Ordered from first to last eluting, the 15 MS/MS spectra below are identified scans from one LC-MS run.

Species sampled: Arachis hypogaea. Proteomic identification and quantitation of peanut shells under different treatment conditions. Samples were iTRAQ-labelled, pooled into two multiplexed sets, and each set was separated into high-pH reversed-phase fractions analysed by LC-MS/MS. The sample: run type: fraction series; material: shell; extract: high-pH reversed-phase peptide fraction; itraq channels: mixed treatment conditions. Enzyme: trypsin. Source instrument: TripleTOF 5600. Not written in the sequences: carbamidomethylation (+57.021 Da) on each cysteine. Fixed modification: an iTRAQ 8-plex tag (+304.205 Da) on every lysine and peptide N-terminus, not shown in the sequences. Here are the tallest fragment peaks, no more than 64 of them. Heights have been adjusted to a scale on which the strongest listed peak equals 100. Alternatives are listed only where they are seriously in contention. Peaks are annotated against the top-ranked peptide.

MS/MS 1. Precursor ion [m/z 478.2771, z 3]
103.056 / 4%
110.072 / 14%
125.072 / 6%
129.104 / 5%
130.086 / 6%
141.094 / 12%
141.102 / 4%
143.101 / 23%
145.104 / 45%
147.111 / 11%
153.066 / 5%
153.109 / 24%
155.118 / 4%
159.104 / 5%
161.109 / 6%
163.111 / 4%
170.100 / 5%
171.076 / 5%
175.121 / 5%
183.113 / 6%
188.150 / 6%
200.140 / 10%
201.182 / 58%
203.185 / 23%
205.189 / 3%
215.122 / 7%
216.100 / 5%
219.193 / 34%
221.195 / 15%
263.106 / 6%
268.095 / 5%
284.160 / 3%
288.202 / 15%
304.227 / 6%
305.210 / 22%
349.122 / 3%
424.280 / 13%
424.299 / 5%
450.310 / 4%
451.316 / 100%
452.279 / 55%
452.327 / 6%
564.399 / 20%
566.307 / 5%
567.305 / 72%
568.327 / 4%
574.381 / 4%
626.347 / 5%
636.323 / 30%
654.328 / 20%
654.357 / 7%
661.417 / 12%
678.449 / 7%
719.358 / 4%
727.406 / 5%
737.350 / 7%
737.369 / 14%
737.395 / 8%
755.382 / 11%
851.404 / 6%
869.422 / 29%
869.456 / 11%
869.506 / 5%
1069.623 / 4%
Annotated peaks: 451.32 y1; 564.40 y2; 678.45 y3; 452.28 b1; 567.31 b2; 654.33 b3; 755.38 b4; 869.42 b5; 661.42 y3-NH3; 636.32 b3-H2O; 737.37 b4-H2O; 424.28 a1; 626.35 a3; 216.10 int. TN; 305.21 cleaved tag; 452.33 y1 M+1
Assignment: FDSTNIK
Reliability: 99%
Elemental formula: C50[13C]14H105N15[15N]2O19
Bond coverage: 6 of 6
Taxon: Arachis hypogaea

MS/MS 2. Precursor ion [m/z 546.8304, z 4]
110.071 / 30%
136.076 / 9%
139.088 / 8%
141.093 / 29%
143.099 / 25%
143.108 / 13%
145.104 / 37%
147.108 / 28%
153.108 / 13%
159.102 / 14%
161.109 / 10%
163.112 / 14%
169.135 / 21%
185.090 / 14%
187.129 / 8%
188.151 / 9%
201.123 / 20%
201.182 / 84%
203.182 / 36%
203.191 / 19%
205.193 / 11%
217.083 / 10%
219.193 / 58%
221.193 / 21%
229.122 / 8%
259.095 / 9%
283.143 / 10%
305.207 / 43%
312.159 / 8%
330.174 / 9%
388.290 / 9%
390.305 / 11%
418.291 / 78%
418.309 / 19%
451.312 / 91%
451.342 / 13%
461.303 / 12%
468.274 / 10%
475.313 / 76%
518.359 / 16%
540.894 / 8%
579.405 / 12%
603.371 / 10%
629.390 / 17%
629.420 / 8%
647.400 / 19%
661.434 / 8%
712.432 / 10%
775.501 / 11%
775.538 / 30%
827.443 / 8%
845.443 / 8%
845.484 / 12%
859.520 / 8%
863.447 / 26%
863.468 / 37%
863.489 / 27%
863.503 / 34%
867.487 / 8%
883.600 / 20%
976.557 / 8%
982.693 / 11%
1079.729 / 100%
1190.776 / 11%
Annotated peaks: 451.31 y1; 883.60 y2; 982.69 y3; 1079.73 y4; 661.43 y6²⁺; 418.29 b1; 475.31 b2; 647.40 b4; 863.47 b6; 976.56 b7; 867.49 b11²⁺; 1190.78 y5-H2O; 629.39 b4-H2O; 845.48 b6-H2O; 390.31 a1; 518.36 a3; 629.42 int. PVK; 305.21 cleaved tag
Assignment: IGATTDLEPVKK
Reliability: 99%
Elemental formula: C77[13C]21H170N23[15N]3O28
Bond coverage: 9 of 11

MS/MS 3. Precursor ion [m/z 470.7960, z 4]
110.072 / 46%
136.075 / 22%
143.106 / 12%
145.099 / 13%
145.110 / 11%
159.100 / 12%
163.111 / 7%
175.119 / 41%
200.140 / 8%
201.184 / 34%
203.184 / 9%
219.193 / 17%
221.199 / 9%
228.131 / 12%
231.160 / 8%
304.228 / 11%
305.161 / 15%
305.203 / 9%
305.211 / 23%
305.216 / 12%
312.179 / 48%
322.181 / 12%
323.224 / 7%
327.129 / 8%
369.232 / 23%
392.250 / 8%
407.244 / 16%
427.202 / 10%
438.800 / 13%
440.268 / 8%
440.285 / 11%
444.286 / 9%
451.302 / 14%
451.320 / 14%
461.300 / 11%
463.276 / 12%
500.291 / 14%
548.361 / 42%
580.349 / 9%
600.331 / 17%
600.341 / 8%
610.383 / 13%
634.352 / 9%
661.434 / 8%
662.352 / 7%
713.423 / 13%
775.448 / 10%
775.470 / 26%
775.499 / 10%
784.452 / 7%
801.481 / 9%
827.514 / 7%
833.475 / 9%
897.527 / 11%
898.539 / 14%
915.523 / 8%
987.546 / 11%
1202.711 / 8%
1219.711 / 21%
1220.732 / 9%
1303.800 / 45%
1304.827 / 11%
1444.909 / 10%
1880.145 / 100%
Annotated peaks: 175.12 y1; 322.18 y2; 548.36 y4; 661.43 y5; 775.47 y6; 987.55 y8; 461.30 b1; 231.16 b1²⁺; 369.23 b4³⁺; 1219.71 b5; 610.38 b5²⁺; 407.24 b5³⁺; 305.16 y2-NH3; 438.80 b2-NH3²⁺; 1202.71 b5-NH3; 1880.15 prec; 327.13 int. PDN; 305.21 cleaved tag; 1220.73 b5 M+1
Assignment: RKPDNIIIFR
Reliability: 99%
Elemental formula: C72[13C]14H146N24[15N]2O20
Bond coverage: 7 of 9

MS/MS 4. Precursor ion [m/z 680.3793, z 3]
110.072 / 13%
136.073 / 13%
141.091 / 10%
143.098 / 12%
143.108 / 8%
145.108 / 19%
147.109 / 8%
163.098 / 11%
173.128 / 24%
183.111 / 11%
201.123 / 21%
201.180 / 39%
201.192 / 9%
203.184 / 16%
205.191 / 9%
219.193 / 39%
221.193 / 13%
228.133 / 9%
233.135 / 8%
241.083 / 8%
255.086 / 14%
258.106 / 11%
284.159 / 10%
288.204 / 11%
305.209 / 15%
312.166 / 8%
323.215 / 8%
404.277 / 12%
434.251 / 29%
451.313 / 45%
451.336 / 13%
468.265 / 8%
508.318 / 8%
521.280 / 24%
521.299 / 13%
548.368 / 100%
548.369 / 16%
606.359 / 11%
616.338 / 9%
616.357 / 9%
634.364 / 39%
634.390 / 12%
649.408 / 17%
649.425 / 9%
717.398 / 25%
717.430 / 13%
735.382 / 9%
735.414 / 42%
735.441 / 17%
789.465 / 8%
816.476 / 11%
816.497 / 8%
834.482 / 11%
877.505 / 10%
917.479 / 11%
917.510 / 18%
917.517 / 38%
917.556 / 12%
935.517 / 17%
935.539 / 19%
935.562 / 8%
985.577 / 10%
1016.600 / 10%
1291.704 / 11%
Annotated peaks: 451.31 y1; 548.37 y2; 649.43 y3; 877.51 y5; 434.25 b1; 521.28 b2; 634.36 b3; 735.41 b4; 834.48 b5; 935.54 b6; 1291.70 b9; 616.36 b3-H2O; 717.40 b4-H2O; 816.48 b5-H2O; 917.52 b6-H2O; 1016.60 b7-H2O; 606.36 a3; 305.21 cleaved tag
Assignment: ESITVTVQEVTPK
Reliability: 99%
Elemental formula: C76[13C]14H155N21[15N]2O29
Bond coverage: 11 of 12

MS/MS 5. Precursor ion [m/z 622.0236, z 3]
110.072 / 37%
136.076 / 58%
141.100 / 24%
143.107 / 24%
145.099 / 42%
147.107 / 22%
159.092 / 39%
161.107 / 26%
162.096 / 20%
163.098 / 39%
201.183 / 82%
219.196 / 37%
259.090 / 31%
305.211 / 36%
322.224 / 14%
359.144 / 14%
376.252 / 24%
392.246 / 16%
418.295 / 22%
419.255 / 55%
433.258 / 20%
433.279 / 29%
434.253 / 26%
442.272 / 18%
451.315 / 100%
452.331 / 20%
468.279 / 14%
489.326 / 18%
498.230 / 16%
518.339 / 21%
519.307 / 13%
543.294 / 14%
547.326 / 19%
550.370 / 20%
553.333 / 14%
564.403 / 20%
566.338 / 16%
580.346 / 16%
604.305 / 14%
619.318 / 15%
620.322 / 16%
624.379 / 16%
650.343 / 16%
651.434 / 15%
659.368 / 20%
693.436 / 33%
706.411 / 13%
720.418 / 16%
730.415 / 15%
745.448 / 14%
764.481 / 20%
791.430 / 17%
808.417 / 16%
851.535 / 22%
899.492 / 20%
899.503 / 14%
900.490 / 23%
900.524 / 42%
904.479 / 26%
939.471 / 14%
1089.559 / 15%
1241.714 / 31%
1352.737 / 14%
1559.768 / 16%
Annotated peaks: 451.32 y1; 564.40 y2; 693.44 y3; 764.48 y4; 851.54 y5; 433.28 b1; 659.37 b3; 730.42 b4; 900.52 b6; 305.21 cleaved tag
Assignment: QPEALGISAELK
Reliability: 99%
Elemental formula: C69[13C]14H142N20[15N]2O25
Bond coverage: 9 of 11

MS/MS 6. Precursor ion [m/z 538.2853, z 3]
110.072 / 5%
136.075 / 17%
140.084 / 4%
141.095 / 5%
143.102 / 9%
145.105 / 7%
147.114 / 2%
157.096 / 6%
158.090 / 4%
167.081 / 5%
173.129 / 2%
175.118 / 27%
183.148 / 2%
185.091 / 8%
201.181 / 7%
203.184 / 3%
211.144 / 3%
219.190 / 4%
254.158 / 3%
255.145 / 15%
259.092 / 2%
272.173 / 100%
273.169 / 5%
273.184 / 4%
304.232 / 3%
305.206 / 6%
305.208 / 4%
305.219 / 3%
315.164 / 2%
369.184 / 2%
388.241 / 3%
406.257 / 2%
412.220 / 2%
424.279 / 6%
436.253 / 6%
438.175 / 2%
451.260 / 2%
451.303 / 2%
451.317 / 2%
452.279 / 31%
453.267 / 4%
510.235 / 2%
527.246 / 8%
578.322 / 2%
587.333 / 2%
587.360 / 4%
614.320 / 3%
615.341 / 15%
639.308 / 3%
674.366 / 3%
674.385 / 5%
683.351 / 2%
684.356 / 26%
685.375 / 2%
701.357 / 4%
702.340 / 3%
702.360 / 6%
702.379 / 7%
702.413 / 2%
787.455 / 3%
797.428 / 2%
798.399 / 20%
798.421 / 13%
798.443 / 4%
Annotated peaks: 175.12 y1; 272.17 y2; 614.32 y5; 701.36 y6; 798.42 y7; 452.28 b1; 615.34 b2; 702.38 b3; 158.09 y1-NH3; 254.16 y2-H2O; 255.15 y2-NH3; 369.18 y3-H2O; 185.09 y3-H2O²⁺; 683.35 y6-H2O; 684.36 b3-H2O; 797.43 b4-H2O; 424.28 a1; 587.36 a2; 674.39 a3; 183.15 int. LP-CO; 211.14 int. LP; 315.16 int. SLN; 412.22 int. PSLN; 527.25 int. PSLND; 136.08 imm Y; 305.21 cleaved tag
Assignment: FYSLPSLNDPR
Reliability: 99%
Elemental formula: C67[13C]7H113N18[15N]O21
Bond coverage: 8 of 10

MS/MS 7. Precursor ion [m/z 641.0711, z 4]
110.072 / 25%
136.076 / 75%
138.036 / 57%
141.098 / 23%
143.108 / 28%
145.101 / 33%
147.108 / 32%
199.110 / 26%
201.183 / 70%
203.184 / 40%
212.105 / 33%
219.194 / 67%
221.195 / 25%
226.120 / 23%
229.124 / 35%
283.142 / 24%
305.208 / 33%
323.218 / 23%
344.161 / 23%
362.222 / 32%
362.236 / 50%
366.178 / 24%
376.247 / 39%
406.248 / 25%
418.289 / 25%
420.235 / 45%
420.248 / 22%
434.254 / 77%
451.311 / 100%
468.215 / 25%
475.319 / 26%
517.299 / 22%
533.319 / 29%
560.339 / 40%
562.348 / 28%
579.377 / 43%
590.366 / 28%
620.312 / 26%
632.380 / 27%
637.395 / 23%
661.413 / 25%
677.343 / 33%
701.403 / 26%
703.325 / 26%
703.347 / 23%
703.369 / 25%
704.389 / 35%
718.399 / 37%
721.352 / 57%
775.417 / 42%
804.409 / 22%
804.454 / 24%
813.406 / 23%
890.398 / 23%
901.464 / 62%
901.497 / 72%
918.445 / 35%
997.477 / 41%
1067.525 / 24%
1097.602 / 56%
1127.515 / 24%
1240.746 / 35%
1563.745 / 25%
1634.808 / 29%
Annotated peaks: 451.31 y1; 579.38 y2; 420.25 y4²⁺; 718.40 y10²⁺; 434.25 b1; 620.31 b3; 721.35 b4; 997.48 b6; 562.35 y2-NH3; 703.35 b4-H2O; 406.25 a1; 283.14 int. QGP; 305.21 cleaved tag
Assignment: EEGTFEELSNQGPLFQK
Reliability: 90%
Elemental formula: C100[13C]14H177N27[15N]2O37
Bond coverage: 8 of 16

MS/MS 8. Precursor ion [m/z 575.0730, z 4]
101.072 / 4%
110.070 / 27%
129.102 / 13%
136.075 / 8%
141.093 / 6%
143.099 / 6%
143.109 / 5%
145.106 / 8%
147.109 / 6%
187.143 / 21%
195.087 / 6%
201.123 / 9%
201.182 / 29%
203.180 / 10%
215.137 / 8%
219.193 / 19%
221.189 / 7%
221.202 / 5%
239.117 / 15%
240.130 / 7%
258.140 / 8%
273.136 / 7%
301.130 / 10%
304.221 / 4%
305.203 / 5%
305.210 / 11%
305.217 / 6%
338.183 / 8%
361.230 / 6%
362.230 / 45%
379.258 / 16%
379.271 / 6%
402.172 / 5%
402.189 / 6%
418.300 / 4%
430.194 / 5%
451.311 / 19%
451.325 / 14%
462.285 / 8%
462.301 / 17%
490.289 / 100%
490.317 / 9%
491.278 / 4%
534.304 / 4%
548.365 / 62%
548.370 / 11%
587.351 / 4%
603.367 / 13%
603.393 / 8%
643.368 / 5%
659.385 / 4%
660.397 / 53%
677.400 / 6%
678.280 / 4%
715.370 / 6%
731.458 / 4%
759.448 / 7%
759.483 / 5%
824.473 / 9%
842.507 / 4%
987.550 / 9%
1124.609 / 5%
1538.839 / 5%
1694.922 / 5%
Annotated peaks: 451.31 y1; 548.37 y2; 677.40 y3; 824.47 y4; 987.55 y5; 1124.61 y6; 1538.84 y10; 1694.92 y12; 362.23 b1; 490.29 b2; 603.37 b3; 660.40 b4; 759.48 b5; 659.39 y3-H2O; 643.37 b4-NH3; 842.51 b6-H2O; 462.30 a2; 731.46 a5; 187.14 int. TL-CO; 201.12 int. VT; 215.14 int. TL; 240.13 int. GVT-H2O; 258.14 int. GVT; 273.14 int. HY-CO; 301.13 int. HY; 338.18 int. VTH; 402.17 int. THY; 101.07 imm Q; 110.07 imm H; 136.08 imm Y; 305.21 cleaved tag
Assignment: GQIGVTLVTHYFEPK
Reliability: 99%
Elemental formula: C93[13C]14H169N25[15N]2O28
Bond coverage: 11 of 14

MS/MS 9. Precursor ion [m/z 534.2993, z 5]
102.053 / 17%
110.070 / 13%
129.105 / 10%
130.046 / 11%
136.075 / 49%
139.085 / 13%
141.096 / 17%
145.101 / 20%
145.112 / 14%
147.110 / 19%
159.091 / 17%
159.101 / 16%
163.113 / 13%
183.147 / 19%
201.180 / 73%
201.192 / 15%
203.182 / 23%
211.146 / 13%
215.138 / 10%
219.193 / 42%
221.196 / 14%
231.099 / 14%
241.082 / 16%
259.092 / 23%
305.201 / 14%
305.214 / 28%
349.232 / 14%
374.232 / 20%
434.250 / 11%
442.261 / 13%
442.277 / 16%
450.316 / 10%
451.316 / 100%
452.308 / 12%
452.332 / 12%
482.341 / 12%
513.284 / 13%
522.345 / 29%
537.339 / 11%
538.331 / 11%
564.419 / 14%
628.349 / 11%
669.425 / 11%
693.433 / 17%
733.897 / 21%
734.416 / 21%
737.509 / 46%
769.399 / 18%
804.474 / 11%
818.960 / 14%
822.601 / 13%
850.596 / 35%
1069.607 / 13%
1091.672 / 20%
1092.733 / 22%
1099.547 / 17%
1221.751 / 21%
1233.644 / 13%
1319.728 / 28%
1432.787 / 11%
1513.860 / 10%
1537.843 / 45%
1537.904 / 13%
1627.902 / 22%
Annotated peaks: 451.32 y1; 522.35 y2; 669.43 y3; 737.51 b1; 850.60 b2; 482.34 b3²⁺; 1092.73 b4; 1221.75 b5; 1513.86 b7; 1627.90 b9; 822.60 a2; 102.05 imm E; 136.08 imm Y; 305.21 cleaved tag
Assignment: KLIEEYEGGLEEFAK
Reliability: 99%
Elemental formula: C101[13C]21H195N26[15N]3O36
Bond coverage: 10 of 14

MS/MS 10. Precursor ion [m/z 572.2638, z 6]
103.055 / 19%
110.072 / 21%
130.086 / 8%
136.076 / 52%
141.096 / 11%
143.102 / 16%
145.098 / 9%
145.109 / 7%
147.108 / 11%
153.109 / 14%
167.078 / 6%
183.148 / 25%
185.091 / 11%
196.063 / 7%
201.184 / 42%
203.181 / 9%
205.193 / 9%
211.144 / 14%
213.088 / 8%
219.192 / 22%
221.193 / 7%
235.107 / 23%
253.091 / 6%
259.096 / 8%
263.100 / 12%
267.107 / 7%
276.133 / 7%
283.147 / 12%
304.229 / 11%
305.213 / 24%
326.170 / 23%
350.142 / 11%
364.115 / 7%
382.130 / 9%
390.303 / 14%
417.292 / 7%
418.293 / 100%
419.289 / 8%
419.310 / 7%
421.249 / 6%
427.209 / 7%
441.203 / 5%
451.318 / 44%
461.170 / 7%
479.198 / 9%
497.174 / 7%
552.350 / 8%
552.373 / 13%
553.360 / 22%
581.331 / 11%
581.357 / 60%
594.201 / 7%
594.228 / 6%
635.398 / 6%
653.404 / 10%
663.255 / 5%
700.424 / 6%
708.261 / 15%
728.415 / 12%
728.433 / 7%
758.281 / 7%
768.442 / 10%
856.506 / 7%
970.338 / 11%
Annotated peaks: 451.32 y1; 552.37 y2; 653.40 y3; 768.44 y4; 418.29 b1; 581.36 b2; 728.43 b3; 856.51 b4; 635.40 y3-H2O; 390.30 a1; 553.36 a2; 700.42 a3; 183.15 int. PL-CO; 185.09 int. DP-CO; 211.14 int. PL; 213.09 int. DP; 235.11 int. FD-CO; 253.09 int. DH; 263.10 int. FD; 267.11 int. HE; 276.13 int. FQ; 326.17 int. DPL; 350.14 int. PDH; 364.12 int. TM[Oxidation]D; 382.13 int. DHE; 441.20 int. DPLD; 461.17 int. TM[Oxidation]DP; 708.26 int. PDHEDN; 110.07 imm H; 136.08 imm Y; 305.21 cleaved tag; 419.29 b1 M+1
Assignment: LYFQTM[Oxidation]DPDHEDNFDFDPLDTTK
Reliability: 90%
Elemental formula: C139[13C]14H222N34[15N]2O51S
Bond coverage: 8 of 22
Taxon: Arachis hypogaea

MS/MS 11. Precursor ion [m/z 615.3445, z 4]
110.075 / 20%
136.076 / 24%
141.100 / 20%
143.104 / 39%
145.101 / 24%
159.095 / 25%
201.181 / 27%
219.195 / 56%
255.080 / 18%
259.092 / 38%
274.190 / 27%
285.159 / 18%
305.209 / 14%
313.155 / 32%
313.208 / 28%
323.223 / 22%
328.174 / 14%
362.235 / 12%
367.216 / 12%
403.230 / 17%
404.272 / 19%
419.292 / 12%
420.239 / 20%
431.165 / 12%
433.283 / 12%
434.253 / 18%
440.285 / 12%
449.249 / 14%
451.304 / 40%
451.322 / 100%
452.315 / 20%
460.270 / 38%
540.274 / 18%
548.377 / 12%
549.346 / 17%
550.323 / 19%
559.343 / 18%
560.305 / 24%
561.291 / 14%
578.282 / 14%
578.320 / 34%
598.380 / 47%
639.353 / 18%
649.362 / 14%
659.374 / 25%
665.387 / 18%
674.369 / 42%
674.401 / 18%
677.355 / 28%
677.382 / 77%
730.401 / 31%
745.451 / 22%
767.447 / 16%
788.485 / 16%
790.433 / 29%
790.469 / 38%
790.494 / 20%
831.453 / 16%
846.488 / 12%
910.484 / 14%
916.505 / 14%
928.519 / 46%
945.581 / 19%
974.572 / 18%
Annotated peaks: 451.32 y1; 598.38 y2; 745.45 y3; 846.49 y4; 945.58 y5; 362.24 b1; 578.32 b3; 677.38 b4; 790.47 b5; 974.57 b7; 928.52 y5-NH3; 560.31 b3-H2O; 659.37 b4-H2O; 550.32 a3; 313.16 int. APGS; 540.27 int. PGSAVQ; 305.21 cleaved tag
Assignment: GESVILAPGSAVQVTFFK
Reliability: 99%
Elemental formula: C100[13C]14H184N26[15N]2O31
Bond coverage: 10 of 17
Taxon: Arachis hypogaea

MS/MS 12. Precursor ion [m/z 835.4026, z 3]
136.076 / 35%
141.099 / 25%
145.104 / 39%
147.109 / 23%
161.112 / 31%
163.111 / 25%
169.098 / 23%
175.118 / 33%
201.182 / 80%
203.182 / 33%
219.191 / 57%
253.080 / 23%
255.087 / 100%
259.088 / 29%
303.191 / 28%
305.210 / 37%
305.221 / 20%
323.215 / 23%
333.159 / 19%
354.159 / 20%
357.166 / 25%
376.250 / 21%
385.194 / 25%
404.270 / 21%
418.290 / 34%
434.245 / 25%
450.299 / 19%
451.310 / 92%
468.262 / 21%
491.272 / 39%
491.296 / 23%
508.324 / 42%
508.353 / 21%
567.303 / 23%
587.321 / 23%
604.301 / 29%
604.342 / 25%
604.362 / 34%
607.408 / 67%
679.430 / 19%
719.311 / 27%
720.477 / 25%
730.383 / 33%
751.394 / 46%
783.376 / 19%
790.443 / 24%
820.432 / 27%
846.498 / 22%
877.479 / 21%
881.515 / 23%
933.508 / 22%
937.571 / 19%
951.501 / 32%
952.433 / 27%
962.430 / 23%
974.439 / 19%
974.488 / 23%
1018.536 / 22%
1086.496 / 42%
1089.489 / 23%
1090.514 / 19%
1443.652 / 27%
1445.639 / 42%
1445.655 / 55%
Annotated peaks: 175.12 y1; 604.30 y5; 719.31 y6; 962.43 y8; 376.25 b1; 491.27 b2; 604.36 b3; 751.39 b4; 951.50 b6; 820.43 b5-H2O; 933.51 b6-H2O; 305.21 cleaved tag
Assignment: ADIM[Oxidation]SIFDDLTQDDQDSVR
Reliability: 99%
Elemental formula: C97[13C]7H166N27[15N]O41S
Bond coverage: 9 of 18

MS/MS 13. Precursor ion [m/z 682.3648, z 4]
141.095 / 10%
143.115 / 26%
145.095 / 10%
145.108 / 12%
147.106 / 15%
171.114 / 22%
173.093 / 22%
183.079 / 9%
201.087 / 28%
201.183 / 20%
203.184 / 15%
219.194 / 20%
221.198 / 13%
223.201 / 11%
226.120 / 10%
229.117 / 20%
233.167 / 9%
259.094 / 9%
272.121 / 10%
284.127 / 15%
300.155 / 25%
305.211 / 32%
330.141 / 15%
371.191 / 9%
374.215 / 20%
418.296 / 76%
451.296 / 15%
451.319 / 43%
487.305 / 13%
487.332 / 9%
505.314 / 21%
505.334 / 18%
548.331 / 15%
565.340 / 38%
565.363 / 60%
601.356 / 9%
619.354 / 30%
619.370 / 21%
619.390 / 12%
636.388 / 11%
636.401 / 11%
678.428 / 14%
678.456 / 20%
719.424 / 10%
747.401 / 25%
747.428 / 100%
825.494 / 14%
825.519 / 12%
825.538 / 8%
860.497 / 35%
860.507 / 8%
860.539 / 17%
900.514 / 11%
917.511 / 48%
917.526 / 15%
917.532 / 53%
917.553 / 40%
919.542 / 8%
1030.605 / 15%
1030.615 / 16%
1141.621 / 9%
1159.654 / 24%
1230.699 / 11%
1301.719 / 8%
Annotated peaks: 451.32 y1; 565.36 y2; 678.46 y3; 825.52 y4; 418.30 b1; 505.33 b2; 619.37 b3; 747.43 b4; 860.51 b5; 917.53 b6; 1030.62 b7; 1159.65 b8; 1230.70 b9; 1301.72 b10; 548.33 y2-NH3; 487.31 b2-H2O; 601.36 b3-H2O; 900.51 b6-NH3; 1141.62 b8-H2O; 719.42 a4; 272.12 int. EAA; 300.16 int. GLE; 330.14 int. SNQ; 371.19 int. GLEA; 305.21 cleaved tag
Assignment: LSNQLGLEAAVEATAEFLNK
Reliability: 99%
Elemental formula: C107[13C]14H200N30[15N]2O38
Bond coverage: 14 of 19
Taxon: Arachis hypogaea

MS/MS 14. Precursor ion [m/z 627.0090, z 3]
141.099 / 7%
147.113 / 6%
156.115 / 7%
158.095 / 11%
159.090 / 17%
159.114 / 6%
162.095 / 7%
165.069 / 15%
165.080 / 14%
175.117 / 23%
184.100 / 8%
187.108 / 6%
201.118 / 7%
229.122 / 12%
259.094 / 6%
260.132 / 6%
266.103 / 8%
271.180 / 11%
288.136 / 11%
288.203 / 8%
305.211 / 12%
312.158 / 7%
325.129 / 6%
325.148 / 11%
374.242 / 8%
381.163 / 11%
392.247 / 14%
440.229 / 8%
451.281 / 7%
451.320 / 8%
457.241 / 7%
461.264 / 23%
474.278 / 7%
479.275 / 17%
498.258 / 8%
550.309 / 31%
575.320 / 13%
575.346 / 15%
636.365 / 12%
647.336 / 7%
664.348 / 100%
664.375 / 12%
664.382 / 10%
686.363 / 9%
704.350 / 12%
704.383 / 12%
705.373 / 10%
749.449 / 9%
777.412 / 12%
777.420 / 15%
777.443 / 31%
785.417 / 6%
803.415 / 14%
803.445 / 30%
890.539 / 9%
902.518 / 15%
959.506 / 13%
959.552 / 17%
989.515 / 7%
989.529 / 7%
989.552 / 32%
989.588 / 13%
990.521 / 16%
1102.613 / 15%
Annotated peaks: 175.12 y1; 288.20 y2; 474.28 y3; 575.32 y4; 704.38 y5; 803.45 y6; 902.52 y7; 989.55 y8; 1102.61 y9; 392.25 b1; 479.28 b2; 550.31 b3; 664.35 b4; 777.44 b5; 890.54 b6; 158.10 y1-NH3; 271.18 y2-NH3; 457.24 y3-NH3; 686.36 y5-H2O; 785.42 y6-H2O; 461.26 b2-H2O; 647.34 b4-NH3; 959.55 b7-H2O; 451.28 a2; 636.37 a4; 749.45 a5; 159.11 int. SV-CO; 187.11 int. SV; 229.12 int. VE; 288.14 int. TW; 159.09 imm W; 305.21 cleaved tag
Assignment: SSANLLSVVETWLR
Reliability: 99%
Elemental formula: C77[13C]7H139N22[15N]O25
Bond coverage: 13 of 13
Taxon: Arachis hypogaea

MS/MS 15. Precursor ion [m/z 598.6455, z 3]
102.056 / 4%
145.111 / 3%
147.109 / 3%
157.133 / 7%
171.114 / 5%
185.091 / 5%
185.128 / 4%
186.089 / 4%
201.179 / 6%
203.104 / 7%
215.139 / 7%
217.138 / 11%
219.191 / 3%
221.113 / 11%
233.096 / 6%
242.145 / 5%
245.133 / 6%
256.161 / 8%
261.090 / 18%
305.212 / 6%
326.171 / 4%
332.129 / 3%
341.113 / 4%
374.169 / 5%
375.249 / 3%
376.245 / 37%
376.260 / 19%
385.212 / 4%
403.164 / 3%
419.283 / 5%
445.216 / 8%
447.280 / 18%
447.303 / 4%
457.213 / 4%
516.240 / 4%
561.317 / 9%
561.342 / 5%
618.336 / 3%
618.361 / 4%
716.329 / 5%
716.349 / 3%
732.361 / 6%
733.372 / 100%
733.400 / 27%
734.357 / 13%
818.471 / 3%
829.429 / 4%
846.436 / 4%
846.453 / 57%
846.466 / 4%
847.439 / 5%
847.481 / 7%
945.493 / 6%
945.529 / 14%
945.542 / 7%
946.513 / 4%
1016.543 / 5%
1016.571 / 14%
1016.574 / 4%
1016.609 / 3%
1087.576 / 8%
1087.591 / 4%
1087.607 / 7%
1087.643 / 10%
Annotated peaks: 221.11 y2; 376.25 b1; 447.28 b2; 561.34 b3; 618.36 b4; 733.37 b5; 846.47 b6; 945.53 b7; 1016.57 b8; 1087.61 b9; 102.06 y1-H2O; 203.10 y2-H2O; 445.22 y4-H2O; 716.35 b5-NH3; 829.43 b6-NH3; 419.28 a2; 818.47 a6; 157.13 int. AI-CO; 171.11 int. VA; 185.13 int. AI; 186.09 int. AN; 215.14 int. LT; 217.14 int. IM-CO; 233.10 int. ME-CO; 242.15 int. VAA; 245.13 int. IM; 256.16 int. AAI; 261.09 int. ME; 374.17 int. IME; 385.21 int. GDIV; 305.21 cleaved tag
Assignment: AANGDIVAAIMELTT
Reliability: 99%
Elemental formula: C70[13C]7H132N19[15N]O26S
Bond coverage: 10 of 14